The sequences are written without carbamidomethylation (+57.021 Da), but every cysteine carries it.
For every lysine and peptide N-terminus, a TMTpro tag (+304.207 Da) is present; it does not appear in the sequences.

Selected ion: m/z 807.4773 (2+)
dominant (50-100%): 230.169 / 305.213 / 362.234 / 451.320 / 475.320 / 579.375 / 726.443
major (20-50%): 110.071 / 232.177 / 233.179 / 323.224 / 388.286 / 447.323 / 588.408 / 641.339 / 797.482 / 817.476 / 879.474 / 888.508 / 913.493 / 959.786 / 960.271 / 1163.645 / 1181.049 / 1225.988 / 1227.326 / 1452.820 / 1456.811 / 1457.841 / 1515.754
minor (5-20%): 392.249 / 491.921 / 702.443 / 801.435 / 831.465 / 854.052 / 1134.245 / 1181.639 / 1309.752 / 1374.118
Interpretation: GLLNDAFQK
Assignment confidence: very strong
Calculated monoisotopic mass: 1612.9434 Da; Intensity explained: 49%; Bond coverage: 8 of 8; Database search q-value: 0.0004
Interpreted peaks: 451.320 y1 | 579.375 y2 | 726.443 y3 | 797.482 y4 | 362.234 b1 | 475.320 b2 | 588.408 b3 | 702.443 b4 | 817.476 b5 | 888.508 b6 | 1163.645 b8 | 447.323 a2 | 305.213 cleaved tag

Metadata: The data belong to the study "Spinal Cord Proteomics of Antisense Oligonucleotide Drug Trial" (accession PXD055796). Organism: Homo sapiens. The sample: run type: fraction series; material: spinal cord tissue; extract: high-pH reversed-phase peptide fraction; fraction: 23. Proteins were cut into peptides with trypsin. Which instrument and fragmentation? Orbitrap Astral and HCD.